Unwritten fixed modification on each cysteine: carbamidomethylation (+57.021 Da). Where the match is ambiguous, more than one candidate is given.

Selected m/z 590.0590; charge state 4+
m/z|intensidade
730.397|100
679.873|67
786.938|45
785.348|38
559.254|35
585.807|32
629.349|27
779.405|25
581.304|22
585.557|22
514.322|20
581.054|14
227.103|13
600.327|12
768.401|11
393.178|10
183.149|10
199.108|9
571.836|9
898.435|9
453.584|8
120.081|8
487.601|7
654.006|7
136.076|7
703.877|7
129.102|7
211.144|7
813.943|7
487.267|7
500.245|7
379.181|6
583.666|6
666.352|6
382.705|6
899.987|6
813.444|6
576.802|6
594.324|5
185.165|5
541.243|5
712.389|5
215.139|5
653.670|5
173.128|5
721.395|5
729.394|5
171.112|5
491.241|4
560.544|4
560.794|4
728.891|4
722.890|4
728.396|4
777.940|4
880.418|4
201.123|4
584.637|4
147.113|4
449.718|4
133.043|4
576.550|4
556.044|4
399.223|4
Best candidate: TPSLCPELTTDDARPLSRLSK
Posterior probability: 98%
Modified residues: only the fixed ones
Formula: C99H169N29O35S
Order not shown by the fragments: T1-P2, S3-L4, P6-E7, A13-S20
Assignments: 147.113 is y(1); 514.322 is y(9)(2+); 571.836 is y(10)(2+); 629.349 is y(11)(2+); 679.873 is y(12)(2+); 453.584 is y(12)(3+); 730.397 is y(13)(2+); 487.267 is y(13)(3+); 786.938 is y(14)(2+); 899.987 is y(16)(2+); 600.327 is y(16)(3+); 653.670 is y(17)(3+); 199.108 is b(2); 399.223 is b(4); 559.254 is b(5); 785.348 is b(7); 898.435 is b(8); 129.102 is y(1)-H2O; 721.395 is y(13)-H2O(2+); 777.940 is y(14)-H2O(2+); 541.243 is b(5)-H2O; 880.418 is b(8)-H2O; 171.112 is a(2); 585.557 is precursor-H2O(4+); 585.807 is precursor-NH3(4+); 173.128 is int. SL-CO; 183.149 is int. PL-CO; 201.123 is int. SL; 211.144 is int. PL; 215.139 is int. LT; 227.103 is int. PE; 133.043 is C(cam) immonium; 487.601 is y(13)(3+) 13C; 654.006 is y(17)(3+) 13C

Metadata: The sample: run type: standard. Ions fragmented via HCD. Sample: chemically synthesised peptides.